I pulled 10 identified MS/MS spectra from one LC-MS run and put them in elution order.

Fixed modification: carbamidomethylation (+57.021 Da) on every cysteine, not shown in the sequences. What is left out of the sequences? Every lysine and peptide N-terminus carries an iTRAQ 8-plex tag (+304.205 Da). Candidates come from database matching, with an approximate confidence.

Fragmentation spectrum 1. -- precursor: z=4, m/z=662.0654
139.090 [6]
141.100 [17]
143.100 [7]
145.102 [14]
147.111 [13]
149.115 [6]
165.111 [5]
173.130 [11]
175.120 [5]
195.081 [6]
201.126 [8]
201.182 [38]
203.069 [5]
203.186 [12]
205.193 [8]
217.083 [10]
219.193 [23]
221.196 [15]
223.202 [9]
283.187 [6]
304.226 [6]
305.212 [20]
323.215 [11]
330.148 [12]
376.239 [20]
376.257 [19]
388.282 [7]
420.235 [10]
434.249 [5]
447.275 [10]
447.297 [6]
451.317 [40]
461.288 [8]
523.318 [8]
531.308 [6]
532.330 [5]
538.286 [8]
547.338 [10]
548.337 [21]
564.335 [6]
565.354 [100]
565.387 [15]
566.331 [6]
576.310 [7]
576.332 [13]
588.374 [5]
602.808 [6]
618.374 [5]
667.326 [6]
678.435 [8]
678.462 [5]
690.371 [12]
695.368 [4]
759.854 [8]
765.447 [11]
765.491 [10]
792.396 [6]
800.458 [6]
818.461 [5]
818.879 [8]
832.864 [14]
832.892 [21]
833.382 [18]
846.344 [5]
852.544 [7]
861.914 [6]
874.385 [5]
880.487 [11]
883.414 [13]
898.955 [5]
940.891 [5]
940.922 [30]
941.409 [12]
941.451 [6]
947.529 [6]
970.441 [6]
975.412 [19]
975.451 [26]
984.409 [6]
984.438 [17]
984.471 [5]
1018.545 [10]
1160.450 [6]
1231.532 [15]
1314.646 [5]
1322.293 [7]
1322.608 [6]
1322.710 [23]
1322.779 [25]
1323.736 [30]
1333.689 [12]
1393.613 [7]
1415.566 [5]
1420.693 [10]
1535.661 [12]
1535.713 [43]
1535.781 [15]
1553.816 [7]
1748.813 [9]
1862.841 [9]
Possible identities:
1. AAENTQREESDETDSLNK | 99%
Calculated mass: 2644.3038 Da | Precursor mass error: -26.9 ppm | Intensity explained: 40% | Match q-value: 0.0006
Fragment ions: 451.317: y1 +K, 565.354: y2 +N, 283.187: y2^2, 678.435: y3 +L, 765.491: y4 +S, 880.487: y5 +D, 376.257: b1 +A, 576.332: b3 +AE, 690.371: b4 +N, 538.286: b7^2 +TQR, 602.808: b8^2 +E, 1333.689: b9 +E, 667.326: b9^2, 1420.693: b10 +S, 1535.713: b11 +D, 832.892: b12^2 +E, 883.414: b13^2 +T, 940.922: b14^2 +D, 984.438: b15^2 +S, 759.854: b11-NH3^2, 1748.813: b13-NH3, 1862.841: b14-H2O, 975.451: b15-H2O^2, 548.337: a3, 305.212: whole tag

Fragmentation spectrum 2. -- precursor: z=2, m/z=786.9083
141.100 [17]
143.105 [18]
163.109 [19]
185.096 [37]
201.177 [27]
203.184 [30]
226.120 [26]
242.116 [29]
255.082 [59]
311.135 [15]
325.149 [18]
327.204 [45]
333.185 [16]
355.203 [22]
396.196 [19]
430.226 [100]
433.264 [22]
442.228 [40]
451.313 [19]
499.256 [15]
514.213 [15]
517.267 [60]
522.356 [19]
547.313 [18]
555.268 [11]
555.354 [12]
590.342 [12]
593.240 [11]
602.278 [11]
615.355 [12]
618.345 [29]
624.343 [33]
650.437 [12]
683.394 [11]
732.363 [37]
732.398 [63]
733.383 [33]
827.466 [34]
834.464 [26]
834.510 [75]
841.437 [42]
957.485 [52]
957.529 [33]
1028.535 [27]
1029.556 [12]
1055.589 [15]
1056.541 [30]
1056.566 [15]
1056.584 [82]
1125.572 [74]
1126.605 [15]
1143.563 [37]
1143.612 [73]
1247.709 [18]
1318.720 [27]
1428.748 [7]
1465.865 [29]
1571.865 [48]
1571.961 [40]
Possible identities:
1. QGGANPQVSPSGLG | 90%
Calculated mass: 1571.8210 Da | Precursor mass error: -12.1 ppm | Intensity explained: 24% | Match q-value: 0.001
Fragment ions: 430.226: y5, 517.267: y6 +S, 841.437: y9 +PQV, 433.264: b1 +Q, 547.313: b3 +GG, 618.345: b4 +A, 732.398: b5 +N, 1056.566: b8 +PQV, 1143.612: b9 +S, 499.256: y6-H2O

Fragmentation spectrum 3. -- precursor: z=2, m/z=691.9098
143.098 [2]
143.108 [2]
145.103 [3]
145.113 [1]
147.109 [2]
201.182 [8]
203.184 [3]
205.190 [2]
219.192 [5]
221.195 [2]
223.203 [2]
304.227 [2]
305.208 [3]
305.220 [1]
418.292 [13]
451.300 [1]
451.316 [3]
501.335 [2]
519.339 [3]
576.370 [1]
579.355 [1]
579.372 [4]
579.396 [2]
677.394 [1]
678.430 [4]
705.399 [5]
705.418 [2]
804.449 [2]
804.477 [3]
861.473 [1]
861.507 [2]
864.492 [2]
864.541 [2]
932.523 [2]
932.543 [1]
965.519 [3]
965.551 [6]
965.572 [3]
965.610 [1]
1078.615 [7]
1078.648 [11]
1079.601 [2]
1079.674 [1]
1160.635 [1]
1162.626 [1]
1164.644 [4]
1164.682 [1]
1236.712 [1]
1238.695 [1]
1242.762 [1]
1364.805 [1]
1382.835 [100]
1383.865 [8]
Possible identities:
1. LTGEVGAK | 99%
Calculated mass: 1381.8390 Da | Precursor mass error: -24.6 ppm | Intensity explained: 59% | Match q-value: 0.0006
Fragment ions: 451.316: y1 +K, 579.372: y3 +GA, 678.430: y4 +V, 864.492: y6 +GE, 965.551: y7 +T, 418.292: b1 +L, 519.339: b2 +T, 576.370: b3 +G, 705.399: b4 +E, 804.477: b5 +V, 861.507: b6 +G, 932.543: b7 +A, 501.335: b2-H2O, 1382.835: prec

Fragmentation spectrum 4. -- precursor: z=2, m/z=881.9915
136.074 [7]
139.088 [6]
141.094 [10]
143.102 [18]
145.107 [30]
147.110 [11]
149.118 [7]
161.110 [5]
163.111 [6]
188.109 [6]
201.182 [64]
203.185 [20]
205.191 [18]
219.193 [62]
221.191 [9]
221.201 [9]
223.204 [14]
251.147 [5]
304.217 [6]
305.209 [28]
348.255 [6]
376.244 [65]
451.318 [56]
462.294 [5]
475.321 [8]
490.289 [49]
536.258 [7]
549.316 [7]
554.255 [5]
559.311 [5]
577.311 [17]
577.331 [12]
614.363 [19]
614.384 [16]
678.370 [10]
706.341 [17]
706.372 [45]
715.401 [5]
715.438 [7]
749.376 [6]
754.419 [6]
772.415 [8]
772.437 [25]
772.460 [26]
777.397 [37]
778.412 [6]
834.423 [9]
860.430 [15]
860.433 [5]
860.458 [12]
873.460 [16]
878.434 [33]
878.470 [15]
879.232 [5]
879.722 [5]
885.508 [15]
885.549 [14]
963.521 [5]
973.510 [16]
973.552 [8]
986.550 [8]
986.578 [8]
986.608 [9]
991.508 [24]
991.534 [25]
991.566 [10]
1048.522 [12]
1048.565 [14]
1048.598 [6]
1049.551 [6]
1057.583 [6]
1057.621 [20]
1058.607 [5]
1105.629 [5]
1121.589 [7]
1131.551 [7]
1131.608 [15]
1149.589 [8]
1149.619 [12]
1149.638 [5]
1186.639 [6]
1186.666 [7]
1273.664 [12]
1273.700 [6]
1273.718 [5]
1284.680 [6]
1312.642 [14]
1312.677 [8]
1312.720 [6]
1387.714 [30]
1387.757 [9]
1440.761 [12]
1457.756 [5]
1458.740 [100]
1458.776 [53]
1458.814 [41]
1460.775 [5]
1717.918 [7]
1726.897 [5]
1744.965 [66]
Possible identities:
1. ANSEATLGTYK | 99%
Calculated mass: 1761.9722 Da | Precursor mass error: -2.1 ppm | Intensity explained: 31% | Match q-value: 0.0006
Fragment ions: 451.318: y1 +K, 614.384: y2 +Y, 715.438: y3 +T, 772.460: y4 +G, 885.549: y5 +L, 986.578: y6 +T, 1057.621: y7 +A, 1186.666: y8 +E, 1273.700: y9 +S, 1387.757: y10 +N, 376.244: b1 +A, 490.289: b2 +N, 577.331: b3 +S, 706.372: b4 +E, 777.397: b5 +A, 991.534: b7 +TL, 1048.565: b8 +G, 1149.619: b9 +T, 1312.677: b10 +Y, 559.311: b3-H2O, 860.433: b6-H2O, 973.510: b7-H2O, 1131.608: b9-H2O, 348.255: a1, 462.294: a2, 1284.680: a10, 136.074: Imm-Y

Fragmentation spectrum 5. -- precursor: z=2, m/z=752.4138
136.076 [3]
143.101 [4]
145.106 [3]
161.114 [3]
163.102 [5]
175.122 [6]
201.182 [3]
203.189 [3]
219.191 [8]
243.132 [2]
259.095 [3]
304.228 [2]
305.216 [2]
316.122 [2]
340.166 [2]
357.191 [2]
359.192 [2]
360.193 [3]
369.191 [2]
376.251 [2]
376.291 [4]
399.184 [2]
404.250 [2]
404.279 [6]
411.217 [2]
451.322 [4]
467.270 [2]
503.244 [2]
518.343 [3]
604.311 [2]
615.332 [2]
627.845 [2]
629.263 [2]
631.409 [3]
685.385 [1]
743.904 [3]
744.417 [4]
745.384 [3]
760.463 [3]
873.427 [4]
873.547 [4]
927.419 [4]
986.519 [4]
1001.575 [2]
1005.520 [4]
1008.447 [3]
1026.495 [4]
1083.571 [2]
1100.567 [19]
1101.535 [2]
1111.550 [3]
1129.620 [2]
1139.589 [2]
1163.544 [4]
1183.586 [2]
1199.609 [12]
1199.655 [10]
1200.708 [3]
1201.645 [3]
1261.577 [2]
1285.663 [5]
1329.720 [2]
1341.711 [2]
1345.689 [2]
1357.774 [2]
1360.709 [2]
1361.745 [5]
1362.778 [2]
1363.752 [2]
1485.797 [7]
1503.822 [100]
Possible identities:
1. VNLEIQQAER | 99%
Calculated mass: 1502.8360 Da | Precursor mass error: -15.2 ppm | Intensity explained: 19% | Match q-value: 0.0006
Fragment ions: 175.122: y1 +R, 873.427: y7, 986.519: y8 +L, 1100.567: y9 +N, 404.279: b1 +V, 631.409: b3 +NL, 760.463: b4 +E, 873.547: b5 +I, 1001.575: b6 +Q, 1200.708: b8 +QA, 1329.720: b9 +E, 357.191: y3-H2O, 376.291: a1, 743.904: prec-NH3^2

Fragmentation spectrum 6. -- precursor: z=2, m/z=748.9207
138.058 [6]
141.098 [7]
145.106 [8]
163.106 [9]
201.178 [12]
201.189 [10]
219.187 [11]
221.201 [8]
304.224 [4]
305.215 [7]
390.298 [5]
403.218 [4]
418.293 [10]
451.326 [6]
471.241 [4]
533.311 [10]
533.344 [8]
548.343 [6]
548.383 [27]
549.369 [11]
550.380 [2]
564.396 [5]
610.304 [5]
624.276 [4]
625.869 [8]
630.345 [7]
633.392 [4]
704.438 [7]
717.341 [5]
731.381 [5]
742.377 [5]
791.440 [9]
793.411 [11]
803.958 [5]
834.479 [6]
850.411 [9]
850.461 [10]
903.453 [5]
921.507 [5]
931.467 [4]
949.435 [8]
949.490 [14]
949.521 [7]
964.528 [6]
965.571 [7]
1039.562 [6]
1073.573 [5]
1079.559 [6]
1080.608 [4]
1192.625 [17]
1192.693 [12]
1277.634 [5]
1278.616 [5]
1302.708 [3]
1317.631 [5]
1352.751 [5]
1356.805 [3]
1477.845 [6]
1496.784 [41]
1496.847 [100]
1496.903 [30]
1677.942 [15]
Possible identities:
1. LDMEGVPK | 90%
Calculated mass: 1495.8530 Da | Precursor mass error: -17.4 ppm | Intensity explained: 30% | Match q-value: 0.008
Fragment ions: 451.326: y1 +K, 964.528: y6, 1079.559: y7 +D, 418.293: b1 +L, 533.311: b2 +D, 793.411: b4 +ME, 850.411: b5 +G, 949.490: b6 +V, 931.467: b6-H2O, 390.298: a1, 1496.847: prec

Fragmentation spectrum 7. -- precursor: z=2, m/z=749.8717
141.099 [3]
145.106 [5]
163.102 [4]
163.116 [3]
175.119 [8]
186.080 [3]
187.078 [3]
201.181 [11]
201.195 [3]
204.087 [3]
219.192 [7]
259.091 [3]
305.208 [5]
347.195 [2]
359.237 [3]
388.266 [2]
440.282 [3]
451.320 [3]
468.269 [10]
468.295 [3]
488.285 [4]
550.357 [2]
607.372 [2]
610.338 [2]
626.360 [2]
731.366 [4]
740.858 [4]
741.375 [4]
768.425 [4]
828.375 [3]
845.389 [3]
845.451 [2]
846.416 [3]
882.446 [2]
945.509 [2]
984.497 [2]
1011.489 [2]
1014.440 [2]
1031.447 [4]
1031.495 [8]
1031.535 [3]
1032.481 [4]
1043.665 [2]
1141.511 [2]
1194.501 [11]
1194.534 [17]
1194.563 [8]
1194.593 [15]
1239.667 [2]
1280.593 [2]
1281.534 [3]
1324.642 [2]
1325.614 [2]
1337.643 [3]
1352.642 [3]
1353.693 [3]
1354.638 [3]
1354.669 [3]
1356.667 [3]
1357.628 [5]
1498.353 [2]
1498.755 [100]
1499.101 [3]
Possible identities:
1. YWNNEEALR | 99%
Calculated mass: 1497.7519 Da | Precursor mass error: -15.4 ppm | Intensity explained: 49% | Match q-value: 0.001
Fragment ions: 175.119: y1 +R, 359.237: y3 +AL, 488.285: y4 +E, 731.366: y6 +NE, 1031.495: y8 +WN, 468.269: b1 +Y, 882.446: b4 +WNN, 1011.489: b5 +E, 1324.642: b8 +EAL, 828.375: y7-NH3, 1194.534: b7-NH3, 440.282: a1, 626.360: a2, 741.375: prec-NH3^2, 1498.755: prec

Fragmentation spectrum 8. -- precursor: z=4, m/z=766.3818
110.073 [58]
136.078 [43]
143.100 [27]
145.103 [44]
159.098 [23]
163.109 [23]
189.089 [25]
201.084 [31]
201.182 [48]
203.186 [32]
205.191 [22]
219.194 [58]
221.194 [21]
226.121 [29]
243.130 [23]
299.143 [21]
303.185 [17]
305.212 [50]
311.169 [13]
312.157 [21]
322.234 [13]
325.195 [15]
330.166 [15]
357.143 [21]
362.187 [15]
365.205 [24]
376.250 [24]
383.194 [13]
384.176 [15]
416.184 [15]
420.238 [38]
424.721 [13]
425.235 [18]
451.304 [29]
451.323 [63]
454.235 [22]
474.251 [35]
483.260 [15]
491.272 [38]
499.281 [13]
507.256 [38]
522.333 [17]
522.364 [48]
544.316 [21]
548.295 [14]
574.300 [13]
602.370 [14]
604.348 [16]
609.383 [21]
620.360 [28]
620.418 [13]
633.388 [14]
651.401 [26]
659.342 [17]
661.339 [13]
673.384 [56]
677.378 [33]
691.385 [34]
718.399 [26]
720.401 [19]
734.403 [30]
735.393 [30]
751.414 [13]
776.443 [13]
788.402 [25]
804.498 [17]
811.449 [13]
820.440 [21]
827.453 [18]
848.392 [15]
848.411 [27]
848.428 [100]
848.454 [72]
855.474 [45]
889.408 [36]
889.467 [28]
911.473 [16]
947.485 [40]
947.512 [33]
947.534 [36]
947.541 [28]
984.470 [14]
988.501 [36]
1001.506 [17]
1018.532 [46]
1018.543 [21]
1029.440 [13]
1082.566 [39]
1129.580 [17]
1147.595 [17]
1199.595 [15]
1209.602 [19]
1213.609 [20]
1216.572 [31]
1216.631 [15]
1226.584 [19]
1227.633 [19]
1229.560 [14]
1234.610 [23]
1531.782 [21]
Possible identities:
1. DSLGGNVAESLEATSTPSNYNEAK | 99%
Calculated mass: 3061.5301 Da | Precursor mass error: -10.4 ppm | Intensity explained: 27% | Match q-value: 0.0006
Fragment ions: 451.323: y1 +K, 522.364: y2 +A, 651.401: y3 +E, 1129.580: y7, 420.238: b1 +D, 620.360: b3 +SL, 677.378: b4 +G, 734.403: b5 +G, 848.454: b6 +N, 947.512: b7 +V, 1018.543: b8 +A, 1147.595: b9 +E, 1234.610: b10 +S, 633.388: y3-H2O, 911.473: y5-NH3, 1209.602: y8-NH3, 1213.609: y21-NH3^2, 1001.506: b8-NH3, 1216.631: b10-H2O, 1531.782: prec^2, 312.157: int. ESL-H2O, 330.166: int. ESL, 136.078: Imm-Y, 305.212: whole tag

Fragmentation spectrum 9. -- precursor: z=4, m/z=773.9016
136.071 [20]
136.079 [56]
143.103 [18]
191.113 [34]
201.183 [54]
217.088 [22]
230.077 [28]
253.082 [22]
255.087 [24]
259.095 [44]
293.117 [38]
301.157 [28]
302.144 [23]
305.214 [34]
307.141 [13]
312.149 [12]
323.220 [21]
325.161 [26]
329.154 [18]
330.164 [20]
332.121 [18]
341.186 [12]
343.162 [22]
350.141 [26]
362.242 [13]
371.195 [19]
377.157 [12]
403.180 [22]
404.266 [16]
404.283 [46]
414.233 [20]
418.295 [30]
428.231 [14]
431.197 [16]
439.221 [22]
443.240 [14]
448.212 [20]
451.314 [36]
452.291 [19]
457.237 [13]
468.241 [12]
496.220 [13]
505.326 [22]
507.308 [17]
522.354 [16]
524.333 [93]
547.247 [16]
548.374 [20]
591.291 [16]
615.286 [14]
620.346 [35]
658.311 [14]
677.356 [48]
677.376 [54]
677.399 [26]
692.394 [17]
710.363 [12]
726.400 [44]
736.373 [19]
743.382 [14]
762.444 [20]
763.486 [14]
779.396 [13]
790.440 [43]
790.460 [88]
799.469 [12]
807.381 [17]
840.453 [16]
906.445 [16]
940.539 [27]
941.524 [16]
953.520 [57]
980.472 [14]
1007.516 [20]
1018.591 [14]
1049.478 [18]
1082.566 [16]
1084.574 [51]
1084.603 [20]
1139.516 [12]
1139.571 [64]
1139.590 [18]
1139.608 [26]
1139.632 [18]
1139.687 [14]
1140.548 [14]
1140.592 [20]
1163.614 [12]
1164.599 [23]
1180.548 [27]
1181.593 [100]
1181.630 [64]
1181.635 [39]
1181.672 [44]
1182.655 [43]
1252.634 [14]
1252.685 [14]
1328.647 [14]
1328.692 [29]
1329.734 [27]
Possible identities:
1. VTDGIYEGIAIGGDVFPGSTLSDHVLR | 99%
Calculated mass: 3091.6133 Da | Precursor mass error: -11.6 ppm | Intensity explained: 33% | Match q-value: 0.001
Fragment ions: 524.333: y4, 726.400: y6 +SD, 940.539: y8 +TL, 1084.574: y10 +GS, 1181.630: y11 +P, 1328.692: y12 +F, 404.283: b1 +V, 505.326: b2 +T, 620.346: b3 +D, 677.376: b4 +G, 790.460: b5 +I, 953.520: b6 +Y, 1082.566: b7 +E, 1139.590: b8 +G, 1252.685: b9 +I, 507.308: y4-NH3, 1163.614: y11-H2O, 1164.599: y11-NH3, 230.077: int. GGD, 343.162: int. IGGD, 371.195: int. EGIA, 136.079: Imm-Y, 305.214: whole tag

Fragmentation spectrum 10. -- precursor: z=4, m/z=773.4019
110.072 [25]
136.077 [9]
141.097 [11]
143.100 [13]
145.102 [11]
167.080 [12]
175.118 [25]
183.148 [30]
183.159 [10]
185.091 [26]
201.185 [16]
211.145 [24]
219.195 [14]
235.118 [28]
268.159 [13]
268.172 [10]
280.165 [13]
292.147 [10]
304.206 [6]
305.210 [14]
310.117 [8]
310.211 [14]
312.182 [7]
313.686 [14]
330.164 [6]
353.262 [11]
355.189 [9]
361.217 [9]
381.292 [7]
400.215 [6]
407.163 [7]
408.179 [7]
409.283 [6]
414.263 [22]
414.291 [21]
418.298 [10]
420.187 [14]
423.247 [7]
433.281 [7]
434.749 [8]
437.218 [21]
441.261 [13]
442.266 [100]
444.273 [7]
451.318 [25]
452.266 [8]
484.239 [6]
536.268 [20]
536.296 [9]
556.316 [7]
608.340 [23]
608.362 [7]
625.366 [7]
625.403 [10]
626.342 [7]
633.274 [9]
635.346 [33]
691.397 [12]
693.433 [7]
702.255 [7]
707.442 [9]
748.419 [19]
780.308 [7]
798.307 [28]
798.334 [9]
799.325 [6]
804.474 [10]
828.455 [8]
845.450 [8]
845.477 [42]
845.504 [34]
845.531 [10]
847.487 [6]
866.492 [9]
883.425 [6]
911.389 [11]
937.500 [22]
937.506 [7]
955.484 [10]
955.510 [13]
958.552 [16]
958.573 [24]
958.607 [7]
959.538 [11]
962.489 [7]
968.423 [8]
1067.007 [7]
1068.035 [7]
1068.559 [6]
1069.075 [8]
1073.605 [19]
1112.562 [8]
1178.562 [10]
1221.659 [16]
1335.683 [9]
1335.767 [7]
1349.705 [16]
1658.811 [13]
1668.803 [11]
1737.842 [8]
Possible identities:
1. HPSIESPLGLPHGDEFDLPLVVFDR | 99%
Calculated mass: 3089.6129 Da | Precursor mass error: -11.1 ppm | Intensity explained: 36% | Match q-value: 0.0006
Fragment ions: 175.118: y1 +R, 437.218: y3 +FD, 635.346: y5 +VV, 845.477: y7 +PL, 423.247: y7^2, 958.573: y8 +L, 1073.605: y9 +D, 1349.705: y11 +EF, 1658.811: y14 +HGD, 1068.559: y19^2, 442.266: b1 +H, 313.686: b3^2 +PS, 434.749: b5^2 +IE, 955.510: b6 +S, 1335.767: b10, 420.187: y3-NH3, 828.455: y7-NH3, 1737.842: y15-H2O, 608.340: b3-H2O, 361.217: b4-H2O^2, 937.506: b6-H2O, 310.117: int. HGD, 310.211: int. PLV, 330.164: int. SIE, 409.283: int. PLVV, 110.072: Imm-H, 305.210: whole tag

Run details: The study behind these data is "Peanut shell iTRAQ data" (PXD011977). The biological source of the sample is Arachis hypogaea. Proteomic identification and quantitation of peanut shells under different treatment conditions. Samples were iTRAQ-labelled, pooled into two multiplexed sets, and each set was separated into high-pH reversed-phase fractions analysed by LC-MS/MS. Sample conditions: run type: fraction series; material: shell; extract: high-pH reversed-phase peptide fraction; itraq channels: mixed treatment conditions. The peptides result from digestion with trypsin. What were the spectra measured on? TripleTOF 5600.